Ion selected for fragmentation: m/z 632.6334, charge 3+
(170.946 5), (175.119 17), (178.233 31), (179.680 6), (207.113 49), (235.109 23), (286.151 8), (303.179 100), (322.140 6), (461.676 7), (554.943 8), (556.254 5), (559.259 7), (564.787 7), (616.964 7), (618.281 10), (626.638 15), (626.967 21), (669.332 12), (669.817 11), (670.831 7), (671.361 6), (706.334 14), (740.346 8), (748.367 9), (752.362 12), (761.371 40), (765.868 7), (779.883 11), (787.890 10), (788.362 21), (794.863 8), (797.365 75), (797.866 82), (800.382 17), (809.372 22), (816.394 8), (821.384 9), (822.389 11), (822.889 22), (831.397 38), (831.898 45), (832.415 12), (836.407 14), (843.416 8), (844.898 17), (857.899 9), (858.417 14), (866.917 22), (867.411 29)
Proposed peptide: YASYALVSGSTNILDQR with a calcium ion in place of two protons (+37.947 Da) (unlocalised)
Confidence: probable
Marked peaks: 175.12 is y1 | 207.11 is a2 | 235.11 is b2 | 286.15 is y2-NH3 | 303.18 is y2 | 322.14 is b3 | 626.64 is prec-H2O(3+) | 626.97 is prec-NH3(3+) | 669.33 is b6 | 670.83 is y12(2+) | 787.89 is y14(2+) | 822.39 is y15-H2O(2+) | 822.89 is y15-NH3(2+) | 831.40 is y15(2+) | 831.90 is y15(2+) iso1 | 857.90 is y16-H2O(2+) | 866.92 is y16(2+) | 867.41 is y16(2+) iso1

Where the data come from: Sampled organism(s): Pyropia haitanensis. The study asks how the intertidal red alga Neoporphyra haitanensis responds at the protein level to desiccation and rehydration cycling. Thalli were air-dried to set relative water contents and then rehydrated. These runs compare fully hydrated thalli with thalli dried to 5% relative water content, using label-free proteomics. Proteins were cut into peptides with trypsin. Fragmentation: HCD; instrument: Orbitrap Fusion Lumos.